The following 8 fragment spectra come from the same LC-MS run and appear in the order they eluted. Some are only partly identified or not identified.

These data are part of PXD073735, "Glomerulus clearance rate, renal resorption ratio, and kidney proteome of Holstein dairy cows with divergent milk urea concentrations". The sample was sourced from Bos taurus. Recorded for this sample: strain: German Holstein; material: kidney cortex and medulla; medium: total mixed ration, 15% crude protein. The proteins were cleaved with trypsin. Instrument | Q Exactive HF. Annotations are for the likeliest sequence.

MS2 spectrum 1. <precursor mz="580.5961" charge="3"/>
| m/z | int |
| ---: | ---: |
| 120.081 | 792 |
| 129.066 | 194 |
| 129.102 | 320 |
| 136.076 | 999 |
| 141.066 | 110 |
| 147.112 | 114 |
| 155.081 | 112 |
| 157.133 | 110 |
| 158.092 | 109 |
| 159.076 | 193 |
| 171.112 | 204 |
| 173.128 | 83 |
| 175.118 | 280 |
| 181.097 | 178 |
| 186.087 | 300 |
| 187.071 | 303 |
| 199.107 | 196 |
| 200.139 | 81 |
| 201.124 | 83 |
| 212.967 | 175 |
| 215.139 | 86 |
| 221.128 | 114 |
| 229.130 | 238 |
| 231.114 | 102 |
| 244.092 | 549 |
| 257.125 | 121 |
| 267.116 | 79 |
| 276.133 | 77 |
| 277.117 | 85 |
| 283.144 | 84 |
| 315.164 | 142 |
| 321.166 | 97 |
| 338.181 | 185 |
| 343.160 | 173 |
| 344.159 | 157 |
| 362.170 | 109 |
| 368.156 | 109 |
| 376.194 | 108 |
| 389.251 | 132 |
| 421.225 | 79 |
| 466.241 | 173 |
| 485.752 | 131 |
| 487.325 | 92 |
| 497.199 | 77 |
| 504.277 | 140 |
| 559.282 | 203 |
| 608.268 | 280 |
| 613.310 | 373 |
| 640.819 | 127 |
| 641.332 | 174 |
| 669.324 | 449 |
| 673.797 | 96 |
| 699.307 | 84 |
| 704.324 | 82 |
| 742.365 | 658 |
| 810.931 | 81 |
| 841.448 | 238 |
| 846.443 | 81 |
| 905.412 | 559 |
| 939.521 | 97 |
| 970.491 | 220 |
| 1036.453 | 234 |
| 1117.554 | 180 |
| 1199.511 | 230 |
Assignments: 120.081 -> immonium F, 129.066 -> internal AG, 136.076 -> immonium Y, 158.092 -> y1-NH3, 159.076 -> a2, 171.112 -> internal PT-CO, 175.118 -> y1, 181.097 -> internal PT-H2O, 187.071 -> b2, 199.107 -> internal PT, 244.092 -> b3, 276.133 -> internal FQ, 277.117 -> internal EF, 315.164 -> a4, 338.181 -> y2, 343.160 -> b4, 344.159 -> internal PTY-H2O, 362.170 -> internal PTY, 466.241 -> y3, 613.310 -> y4, 699.307 -> y10++, 704.324 -> b7, 905.412 -> y6, 1036.453 -> y7, 1199.511 -> y8
Best hit: DAGVPTYMYEFQYR
Est. probability: 99%
Mods: none; Chemical formula: C80H110N18O24S; Explained intensity: 52%; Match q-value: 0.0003; Organism: Bos taurus; Neutral mass: 1738.766 Da

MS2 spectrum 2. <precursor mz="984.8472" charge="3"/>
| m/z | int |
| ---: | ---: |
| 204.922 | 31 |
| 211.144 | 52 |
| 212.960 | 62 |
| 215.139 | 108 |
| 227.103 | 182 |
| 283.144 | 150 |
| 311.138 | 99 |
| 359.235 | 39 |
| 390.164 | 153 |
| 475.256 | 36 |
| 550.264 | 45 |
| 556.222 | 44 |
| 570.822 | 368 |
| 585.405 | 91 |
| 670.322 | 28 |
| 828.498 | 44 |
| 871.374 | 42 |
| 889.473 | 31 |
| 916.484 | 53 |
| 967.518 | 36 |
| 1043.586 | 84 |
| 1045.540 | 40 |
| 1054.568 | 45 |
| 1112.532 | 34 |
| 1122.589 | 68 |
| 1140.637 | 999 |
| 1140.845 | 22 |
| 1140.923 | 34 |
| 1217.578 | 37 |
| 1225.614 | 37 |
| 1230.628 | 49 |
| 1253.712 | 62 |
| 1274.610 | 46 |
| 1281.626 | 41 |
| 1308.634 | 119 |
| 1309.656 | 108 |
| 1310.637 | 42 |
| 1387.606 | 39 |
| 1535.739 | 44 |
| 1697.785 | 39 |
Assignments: 211.144 -> internal IP, 227.103 -> internal EP, 283.144 -> a2, 311.138 -> b2, 359.235 -> y3, 390.164 -> internal PEY, 570.822 -> y10++, 585.405 -> y5, 828.498 -> y7, 1043.586 -> y9, 1122.589 -> b9, 1140.637 -> y10, 1253.712 -> y11, 1308.634 -> b11, 1697.785 -> b14
Best hit: YFLDNLDKLGEPEYIPSQQDILLAR as its M+2 isotope
Est. probability: 90%
Mods: none; Chemical formula: C135H208N32O42; Explained intensity: 69%; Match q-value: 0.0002; Organism: Bos taurus; Neutral mass: 2951.520 Da (M+2 peak)

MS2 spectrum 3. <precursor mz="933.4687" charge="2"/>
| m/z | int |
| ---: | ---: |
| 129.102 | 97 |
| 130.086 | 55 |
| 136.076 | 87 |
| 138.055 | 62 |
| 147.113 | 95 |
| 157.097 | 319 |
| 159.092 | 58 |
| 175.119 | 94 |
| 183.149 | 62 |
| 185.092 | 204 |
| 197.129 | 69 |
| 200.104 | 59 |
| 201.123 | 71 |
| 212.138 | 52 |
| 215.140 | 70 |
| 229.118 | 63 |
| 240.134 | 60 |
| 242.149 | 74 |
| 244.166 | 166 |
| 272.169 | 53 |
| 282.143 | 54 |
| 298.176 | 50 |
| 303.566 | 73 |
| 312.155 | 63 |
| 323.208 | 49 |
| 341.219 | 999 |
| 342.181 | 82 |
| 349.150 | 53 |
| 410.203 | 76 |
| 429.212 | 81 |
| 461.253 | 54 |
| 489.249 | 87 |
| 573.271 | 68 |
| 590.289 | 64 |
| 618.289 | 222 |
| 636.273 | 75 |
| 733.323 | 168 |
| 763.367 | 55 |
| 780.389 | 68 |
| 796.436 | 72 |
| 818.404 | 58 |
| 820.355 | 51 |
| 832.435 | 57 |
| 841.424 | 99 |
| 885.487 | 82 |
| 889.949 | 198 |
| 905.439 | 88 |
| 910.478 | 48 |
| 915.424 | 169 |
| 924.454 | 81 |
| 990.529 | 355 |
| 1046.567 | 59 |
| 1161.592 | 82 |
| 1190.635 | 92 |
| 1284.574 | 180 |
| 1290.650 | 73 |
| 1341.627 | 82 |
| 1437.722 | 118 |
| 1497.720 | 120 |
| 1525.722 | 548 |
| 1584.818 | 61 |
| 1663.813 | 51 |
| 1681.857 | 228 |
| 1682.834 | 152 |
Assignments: 129.102 -> y1-H2O, 130.086 -> y1-NH3, 147.113 -> y1, 157.097 -> a2, 185.092 -> b2, 197.129 -> internal LT-H2O, 201.123 -> internal DL-CO, 215.140 -> internal LT, 229.118 -> internal DL, 242.149 -> internal LQ, 244.166 -> y2, 282.143 -> b3, 323.208 -> y3-H2O, 341.219 -> y3, 342.181 -> internal PPF, 429.212 -> b4, 489.249 -> internal PPFF, 618.289 -> internal PPFFE, 733.323 -> internal PPFFED, 820.355 -> b7, 832.435 -> y14-H2O++, 841.424 -> y14++, 889.949 -> y15++, 915.424 -> b8-H2O, 924.454 -> precursor-H2O++, 1046.567 -> y9, 1161.592 -> y10, 1284.574 -> b11, 1290.650 -> y11, 1437.722 -> y12, 1497.720 -> a13, 1525.722 -> b13, 1584.818 -> y13, 1663.813 -> y14-H2O, 1681.857 -> y14
Best hit: SPPFFEDLTLDLQPPK, carrying a sodium ion in place of a proton (+21.982 Da) at an undetermined site
Est. probability: 90%
Organism: Bos taurus; Neutral mass: 1864.923 Da

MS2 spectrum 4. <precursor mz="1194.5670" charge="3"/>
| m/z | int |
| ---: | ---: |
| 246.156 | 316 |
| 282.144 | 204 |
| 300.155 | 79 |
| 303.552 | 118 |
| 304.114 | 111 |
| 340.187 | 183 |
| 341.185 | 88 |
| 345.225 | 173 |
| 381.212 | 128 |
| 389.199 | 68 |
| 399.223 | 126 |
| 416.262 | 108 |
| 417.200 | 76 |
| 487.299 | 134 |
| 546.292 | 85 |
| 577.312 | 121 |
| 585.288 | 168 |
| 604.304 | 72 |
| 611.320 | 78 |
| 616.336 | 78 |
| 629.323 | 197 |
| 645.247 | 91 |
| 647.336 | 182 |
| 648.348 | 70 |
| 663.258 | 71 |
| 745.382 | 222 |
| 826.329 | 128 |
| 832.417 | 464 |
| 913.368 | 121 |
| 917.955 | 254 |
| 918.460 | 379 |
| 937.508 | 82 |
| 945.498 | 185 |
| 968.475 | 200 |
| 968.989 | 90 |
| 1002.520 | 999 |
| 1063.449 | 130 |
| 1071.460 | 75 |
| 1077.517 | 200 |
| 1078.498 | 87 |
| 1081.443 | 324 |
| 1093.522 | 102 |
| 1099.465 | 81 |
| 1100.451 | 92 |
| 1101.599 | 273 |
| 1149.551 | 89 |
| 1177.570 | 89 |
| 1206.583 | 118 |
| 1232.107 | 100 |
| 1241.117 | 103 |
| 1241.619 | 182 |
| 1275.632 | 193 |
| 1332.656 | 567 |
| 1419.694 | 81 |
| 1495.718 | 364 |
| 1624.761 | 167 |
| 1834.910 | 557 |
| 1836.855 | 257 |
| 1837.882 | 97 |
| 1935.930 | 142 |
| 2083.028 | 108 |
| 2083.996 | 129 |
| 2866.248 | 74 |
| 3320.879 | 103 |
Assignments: 246.156 -> y2, 300.155 -> y6-NH3++, 304.114 -> b3, 340.187 -> internal PLE, 345.225 -> y3, 399.223 -> internal VPTT, 416.262 -> y4, 417.200 -> b4, 487.299 -> y5, 546.292 -> internal PTTVF, 616.336 -> y6, 629.323 -> y12-H2O++, 645.247 -> b6-H2O, 647.336 -> internal PTTVFT, 663.258 -> b6, 745.382 -> y7, 826.329 -> b7, 832.417 -> y8, 913.368 -> b8, 917.955 -> y17++, 918.460 -> y17++ isotope, 945.498 -> y9, 968.475 -> y18++, 1002.520 -> y10, 1071.460 -> a10, 1081.443 -> b10-H2O, 1099.465 -> b10, 1101.599 -> y11, 1232.107 -> y23-H2O++, 1241.117 -> y23++, 1241.619 -> y23++ isotope, 1275.632 -> y12, 1332.656 -> y13, 1495.718 -> y14, 1624.761 -> y15, 1834.910 -> y17, 1935.930 -> y18, 2083.028 -> y19
Best hit: TSDLMDYSSVPTTVFTPLEYGC[Propionamide]VGLSEEAAVAR as its M+2 isotope
Est. probability: 99%
Mods: propionamide on C22; Chemical formula: C156H243N37O55S2; Explained intensity: 74%; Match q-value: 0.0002; Organism: Bos taurus; Neutral mass: 3580.679 Da (M+2 peak)

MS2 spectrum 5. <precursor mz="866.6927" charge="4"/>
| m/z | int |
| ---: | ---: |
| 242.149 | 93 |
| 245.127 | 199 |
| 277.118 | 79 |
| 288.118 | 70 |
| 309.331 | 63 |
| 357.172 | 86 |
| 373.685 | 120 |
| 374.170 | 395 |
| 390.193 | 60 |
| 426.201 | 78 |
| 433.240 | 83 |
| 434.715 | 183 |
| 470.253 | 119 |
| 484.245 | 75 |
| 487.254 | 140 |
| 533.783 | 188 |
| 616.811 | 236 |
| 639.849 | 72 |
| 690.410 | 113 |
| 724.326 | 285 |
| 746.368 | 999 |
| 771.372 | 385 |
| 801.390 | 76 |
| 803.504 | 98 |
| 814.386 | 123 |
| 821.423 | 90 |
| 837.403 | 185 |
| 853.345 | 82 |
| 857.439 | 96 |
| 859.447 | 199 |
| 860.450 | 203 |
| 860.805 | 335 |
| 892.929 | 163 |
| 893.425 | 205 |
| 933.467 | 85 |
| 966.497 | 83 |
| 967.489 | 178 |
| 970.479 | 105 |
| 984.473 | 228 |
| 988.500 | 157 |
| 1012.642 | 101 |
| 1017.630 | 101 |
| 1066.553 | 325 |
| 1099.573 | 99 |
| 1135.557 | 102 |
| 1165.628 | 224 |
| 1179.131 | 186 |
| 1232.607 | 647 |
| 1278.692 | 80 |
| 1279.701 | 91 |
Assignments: 245.127 -> internal PF, 277.118 -> internal FE, 288.118 -> internal SEA, 357.172 -> internal LEN, 373.685 -> y7++, 374.170 -> internal PFE, 426.201 -> b8-NH3++, 433.240 -> y4, 434.715 -> b8++, 484.245 -> b9++, 487.254 -> internal PFEL, 533.783 -> b10++, 616.811 -> y11++, 639.849 -> b12++, 746.368 -> y7, 771.372 -> b7, 859.447 -> y8, 860.450 -> y8 isotope, 967.489 -> b9, 970.479 -> y9-H2O, 988.500 -> y9, 1066.553 -> b10, 1135.557 -> y10, 1165.628 -> b11, 1232.607 -> y11, 1278.692 -> b12, 1279.701 -> b12 isotope
Best hit: SAIRDNNPVVVLENELM[Oxidation]YGVPFELPSEAQSK as its M+2 isotope
Est. probability: 85%
Other contenders: none of these 15%
Mods: oxidation on M17; Chemical formula: C152H241N39O51S; Explained intensity: 65%; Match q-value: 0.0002; Organism: Bos taurus; Neutral mass: 3462.742 Da (M+2 peak)

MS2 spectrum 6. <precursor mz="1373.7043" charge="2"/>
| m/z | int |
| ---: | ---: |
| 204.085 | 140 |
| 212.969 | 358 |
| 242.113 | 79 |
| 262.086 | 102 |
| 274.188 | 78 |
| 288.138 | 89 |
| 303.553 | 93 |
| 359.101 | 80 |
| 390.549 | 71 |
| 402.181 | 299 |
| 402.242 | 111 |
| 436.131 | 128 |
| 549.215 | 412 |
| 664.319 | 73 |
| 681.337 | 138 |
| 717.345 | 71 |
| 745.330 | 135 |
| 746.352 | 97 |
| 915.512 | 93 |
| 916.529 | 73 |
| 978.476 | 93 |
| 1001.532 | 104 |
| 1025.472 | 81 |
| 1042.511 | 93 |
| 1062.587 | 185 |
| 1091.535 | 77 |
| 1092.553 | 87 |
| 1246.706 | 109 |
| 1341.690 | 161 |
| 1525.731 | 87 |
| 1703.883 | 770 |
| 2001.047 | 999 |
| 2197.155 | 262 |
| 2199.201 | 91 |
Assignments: 262.086 -> internal NM[Oxidation], 274.188 -> y2, 288.138 -> b2, 402.181 -> b3, 402.242 -> y3, 436.131 -> internal C[Propionamide]NM[Oxidation], 549.215 -> b4, 681.337 -> b6-CH4SO, 717.345 -> a6, 745.330 -> b6, 915.512 -> y8, 1025.472 -> b9-NH3, 1042.511 -> b9, 1062.587 -> y9, 1246.706 -> y11, 1703.883 -> y15, 2001.047 -> y18, 2197.155 -> y20
Best hit: IC[Propionamide]NM[Oxidation]PVPSLPNMDAIFSEALLQVR as its M+1 isotope
Est. probability: 90%
Mods: propionamide on C2 and oxidation on M4; Chemical formula: C120H197N31O36S3; Explained intensity: 70%; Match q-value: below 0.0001; Organism: Bos taurus; Neutral mass: 2745.394 Da (M+1 peak)

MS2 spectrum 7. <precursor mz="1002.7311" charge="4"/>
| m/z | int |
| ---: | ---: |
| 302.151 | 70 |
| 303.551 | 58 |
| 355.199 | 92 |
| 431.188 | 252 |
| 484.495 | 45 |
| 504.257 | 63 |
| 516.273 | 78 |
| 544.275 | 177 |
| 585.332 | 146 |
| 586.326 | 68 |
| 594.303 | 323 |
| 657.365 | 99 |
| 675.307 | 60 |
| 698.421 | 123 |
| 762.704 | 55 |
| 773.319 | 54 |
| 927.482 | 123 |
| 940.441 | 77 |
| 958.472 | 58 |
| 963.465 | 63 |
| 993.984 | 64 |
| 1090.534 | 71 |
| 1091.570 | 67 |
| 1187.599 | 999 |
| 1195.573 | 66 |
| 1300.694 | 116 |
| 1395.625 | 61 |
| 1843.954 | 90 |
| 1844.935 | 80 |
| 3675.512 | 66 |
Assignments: 302.151 -> internal FGP, 355.199 -> b4-H2O, 431.188 -> internal PGFE, 544.275 -> internal PGFEI, 585.332 -> y5, 594.303 -> y10++, 698.421 -> y6, 927.482 -> y8, 963.465 -> b10, 1090.534 -> y9, 1187.599 -> y10, 1300.694 -> y11, 1843.954 -> y16
Best hit: TLSAISSSTDPTSYDGFGPFMPGFEIIPYNDLPALER as its M+2 isotope
Est. probability: 60%
Other contenders: none of these 40%
Neutral mass: 4006.895 Da (M+2 peak)

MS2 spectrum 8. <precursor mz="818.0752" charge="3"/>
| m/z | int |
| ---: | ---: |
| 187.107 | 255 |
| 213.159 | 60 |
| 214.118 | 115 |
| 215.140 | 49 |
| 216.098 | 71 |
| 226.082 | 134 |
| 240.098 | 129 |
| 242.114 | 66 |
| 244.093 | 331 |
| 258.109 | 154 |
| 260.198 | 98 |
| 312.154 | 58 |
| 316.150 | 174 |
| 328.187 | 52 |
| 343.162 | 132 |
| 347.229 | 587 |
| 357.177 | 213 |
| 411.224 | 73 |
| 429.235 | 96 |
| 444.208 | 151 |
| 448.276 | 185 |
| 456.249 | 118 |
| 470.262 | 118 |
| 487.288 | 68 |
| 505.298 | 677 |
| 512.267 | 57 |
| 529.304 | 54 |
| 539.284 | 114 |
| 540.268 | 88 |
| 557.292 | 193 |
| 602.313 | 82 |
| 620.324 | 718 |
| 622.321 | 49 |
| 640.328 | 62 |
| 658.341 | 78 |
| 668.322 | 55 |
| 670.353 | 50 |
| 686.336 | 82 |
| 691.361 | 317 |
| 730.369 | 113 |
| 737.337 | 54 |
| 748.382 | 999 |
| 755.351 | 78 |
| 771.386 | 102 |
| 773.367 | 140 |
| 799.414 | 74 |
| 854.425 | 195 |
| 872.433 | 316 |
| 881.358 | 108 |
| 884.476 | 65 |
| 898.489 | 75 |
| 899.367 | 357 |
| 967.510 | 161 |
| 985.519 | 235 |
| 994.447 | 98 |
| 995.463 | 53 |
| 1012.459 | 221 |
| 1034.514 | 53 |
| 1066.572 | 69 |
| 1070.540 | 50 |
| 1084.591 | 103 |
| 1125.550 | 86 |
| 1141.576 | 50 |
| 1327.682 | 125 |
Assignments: 187.107 -> b2, 213.159 -> internal VL, 214.118 -> internal VN, 215.140 -> internal LT, 216.098 -> internal NE-CO, 226.082 -> internal NE-H2O, 240.098 -> internal EQ-H2O, 244.093 -> internal NE, 258.109 -> internal EQ, 260.198 -> y2, 316.150 -> b3, 328.187 -> internal DVL, 343.162 -> internal VNE, 347.229 -> y3, 357.177 -> internal VEQ, 429.235 -> internal LTDV, 444.208 -> b4, 448.276 -> y4, 470.262 -> internal VEQL, 487.288 -> y5-H2O, 505.298 -> y5, 539.284 -> b5-H2O, 540.268 -> b5-NH3, 557.292 -> b5, 602.313 -> y6-H2O, 620.324 -> y6, 640.328 -> b6-H2O, 658.341 -> b6, 691.361 -> y7, 730.369 -> y8-H2O, 748.382 -> y8, 755.351 -> b7-H2O, 773.367 -> b7, 854.425 -> b8-H2O, 872.433 -> b8, 881.358 -> y9-H2O, 967.510 -> b9-H2O, 985.519 -> b9, 994.447 -> y10-H2O, 1012.459 -> y10, 1066.572 -> b10-H2O, 1084.591 -> b10, 1125.550 -> y11, 1327.682 -> b12
Best hit: SVEQLTDVLVNEILC[Trioxidation]GADGTSIK
Est. probability: 90%
Mods: trioxidation on C15; Chemical formula: C102H174N26O41S; Explained intensity: 84%; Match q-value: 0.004; Organism: Bos taurus; Neutral mass: 2451.204 Da